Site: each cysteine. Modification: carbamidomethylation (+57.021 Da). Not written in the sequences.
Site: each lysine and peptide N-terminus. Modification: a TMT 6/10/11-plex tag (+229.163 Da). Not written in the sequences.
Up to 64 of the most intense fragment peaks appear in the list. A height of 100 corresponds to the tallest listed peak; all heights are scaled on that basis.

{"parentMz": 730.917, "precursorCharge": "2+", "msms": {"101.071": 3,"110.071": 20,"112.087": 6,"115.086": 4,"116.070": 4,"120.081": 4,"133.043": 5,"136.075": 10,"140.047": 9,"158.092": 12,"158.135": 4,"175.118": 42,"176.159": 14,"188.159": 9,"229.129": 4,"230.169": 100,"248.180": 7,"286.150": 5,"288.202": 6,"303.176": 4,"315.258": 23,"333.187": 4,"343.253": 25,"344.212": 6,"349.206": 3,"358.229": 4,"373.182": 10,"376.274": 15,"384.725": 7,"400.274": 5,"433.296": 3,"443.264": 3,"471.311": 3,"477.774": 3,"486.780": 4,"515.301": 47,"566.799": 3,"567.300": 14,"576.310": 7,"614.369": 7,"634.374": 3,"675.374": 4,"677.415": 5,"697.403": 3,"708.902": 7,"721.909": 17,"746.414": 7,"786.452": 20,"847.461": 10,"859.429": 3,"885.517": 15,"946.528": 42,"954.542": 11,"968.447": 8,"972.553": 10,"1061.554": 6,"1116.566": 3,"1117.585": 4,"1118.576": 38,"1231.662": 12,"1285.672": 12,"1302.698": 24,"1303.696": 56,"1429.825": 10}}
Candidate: IGDVTAVSVSGAR, probability 99%
Mods: only the fixed ones | Elemental formula: C59[13C]4H110N17[15N]O21 | Share of listed intensity explained: 60% | Bonds covered: 10 of 12 | Stretches of unproven order: V9-S10, G11-A12
Ion assignments: imm R-NH3 at 112.087; y1-NH3 at 158.092; y1 at 175.118; y2-NH3 at 229.129; intact tag at 230.169; y3-NH3 at 286.150; y3 at 303.176; a1 at 315.258; b1 at 343.253; y4-NH3 at 373.182; b2 at 400.274; b3 at 515.301; y6 at 576.310; b4 at 614.369; y7 at 675.374; b5-H2O at 697.403; precursor-H2O++ at 721.909; y8 at 746.414; b6 at 786.452; y9 at 847.461; b7 at 885.517; y10 at 946.528; b8-H2O at 954.542; b8 at 972.553; y11 at 1061.554; y12 at 1118.576

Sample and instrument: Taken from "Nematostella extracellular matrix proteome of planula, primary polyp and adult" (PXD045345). The biological material was derived from Nematostella vectensis. Recorded for this sample: material: decellularized mesoglea (extracellular matrix). Digestion of the proteins employed trypsin. Instrument for these spectra: Q Exactive.